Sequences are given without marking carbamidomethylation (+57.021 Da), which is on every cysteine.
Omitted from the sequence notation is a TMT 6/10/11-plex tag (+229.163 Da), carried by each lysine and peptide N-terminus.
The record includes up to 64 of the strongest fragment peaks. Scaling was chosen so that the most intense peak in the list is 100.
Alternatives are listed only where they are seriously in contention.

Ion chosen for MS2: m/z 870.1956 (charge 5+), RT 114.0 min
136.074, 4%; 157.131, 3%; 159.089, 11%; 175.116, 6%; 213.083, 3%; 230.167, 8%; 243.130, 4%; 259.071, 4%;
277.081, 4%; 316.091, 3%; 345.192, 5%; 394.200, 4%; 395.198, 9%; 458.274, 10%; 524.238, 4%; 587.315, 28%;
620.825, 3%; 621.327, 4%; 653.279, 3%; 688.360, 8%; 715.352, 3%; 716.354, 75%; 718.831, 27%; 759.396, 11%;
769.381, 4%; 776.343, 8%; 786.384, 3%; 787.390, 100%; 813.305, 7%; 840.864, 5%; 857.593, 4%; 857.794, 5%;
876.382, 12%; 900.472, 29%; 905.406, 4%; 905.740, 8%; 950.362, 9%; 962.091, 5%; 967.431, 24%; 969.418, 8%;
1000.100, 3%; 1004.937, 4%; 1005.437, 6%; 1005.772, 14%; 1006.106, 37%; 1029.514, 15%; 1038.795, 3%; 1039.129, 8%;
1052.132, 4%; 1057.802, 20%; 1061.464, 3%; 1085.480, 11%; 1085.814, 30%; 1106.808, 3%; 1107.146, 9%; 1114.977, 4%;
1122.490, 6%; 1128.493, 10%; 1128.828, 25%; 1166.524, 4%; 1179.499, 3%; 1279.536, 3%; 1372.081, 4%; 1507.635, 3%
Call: DLEEALEM[Oxidation]GVDWSLREGYAWAEDKEHCEEYGR
Probability correct: 99%
Modifications: oxidation on M8
Formula: C183[13C]8H282N46[15N]2O64S2
Explained intensity: 79%
Backbone bonds with an ion: 26 of 31
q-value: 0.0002
Precursor neutral mass: 4345.942 Da
Residues the ladder does not order: S13-R15, G17-Y18, K24-E25, Y30-G31
Fragment matches: 136.074: imm. Y | 159.089: imm. W | 175.116: y1 | 230.167: whole tag | 243.130: int(LE) | 259.071: int(EM[Oxidation]-H2O) | 277.081: int(EM[Oxidation]) | 345.192: b1 | 395.198: y3 | 458.274: b2 | 524.238: y4 | 587.315: b3 | 653.279: y5 | 688.360: a4 | 716.354: b4 | 718.831: y9++ | 759.396: a5 | 769.381: b5-H2O | 776.343: y10++ | 787.390: b5 | 813.305: y6 | 840.864: y11++ | 876.382: y12++ | 900.472: b6 | 905.406: y20+++ | 905.740: y20+++ isotope | 950.362: y7 | 967.431: y21+++ | 969.418: y13++ | 1004.937: y14++ | 1005.437: y14++ isotope | 1005.772: y22+++ | 1006.106: y22+++ isotope | 1029.514: b7 | 1038.795: y23+++ | 1039.129: y23+++ isotope | 1057.802: y24+++ | 1106.808: y25+++ | 1107.146: y25+++ isotope | 1114.977: y16++ | 1179.499: y17++

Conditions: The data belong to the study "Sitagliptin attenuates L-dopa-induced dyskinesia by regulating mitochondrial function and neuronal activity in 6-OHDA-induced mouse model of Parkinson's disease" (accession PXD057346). The sample material stems from Mus musculus. Experimental condition: run type: fraction series; material: striatum; mixed conditions: vehicle + L-dopa and sitagliptin + L-dopa; fraction: fraction 11. Digestion protease: trypsin. Acquired on Orbitrap Exploris 240 with HCD.